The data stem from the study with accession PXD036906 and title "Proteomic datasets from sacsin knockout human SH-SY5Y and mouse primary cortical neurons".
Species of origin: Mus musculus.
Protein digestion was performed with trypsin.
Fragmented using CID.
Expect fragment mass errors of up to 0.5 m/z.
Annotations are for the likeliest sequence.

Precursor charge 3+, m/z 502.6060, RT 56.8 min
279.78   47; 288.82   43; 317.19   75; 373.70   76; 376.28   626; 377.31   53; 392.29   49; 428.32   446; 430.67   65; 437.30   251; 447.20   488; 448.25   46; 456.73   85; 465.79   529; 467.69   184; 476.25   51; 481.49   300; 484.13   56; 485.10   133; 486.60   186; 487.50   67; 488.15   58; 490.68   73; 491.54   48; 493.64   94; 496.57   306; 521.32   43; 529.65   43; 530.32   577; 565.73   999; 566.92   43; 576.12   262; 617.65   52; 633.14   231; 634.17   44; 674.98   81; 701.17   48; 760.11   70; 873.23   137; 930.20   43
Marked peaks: 373.70: y5^2; 376.28: y1; 377.31: y1 13C; 428.32: b6-18^2; 437.30: b6^2; 447.20: y2; 448.25: y2 13C; 456.73: b7-18^2 or y7-18^2; 465.79: y7^2 or b7^2; 496.57: precursor-18^3; 530.32: b8^2; 565.73: b9^2; 576.12: y3 or b3; 633.14: y4; 634.17: y4 13C; 760.11: b5; 873.23: b6
Top candidate: (tmt)-DC(cam)APSLGEAK(tmt) (0.99)
PTMs: a TMT 6/10/11-plex tag on the N-terminus, carbamidomethylation on C2 and a TMT 6/10/11-plex tag on K10 | Monoisotopic mass: 1504.7961 Da | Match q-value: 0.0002 | Source protein: Nucleolar protein 1 (Nop2, E9QN31) | Protein's organism: Mus musculus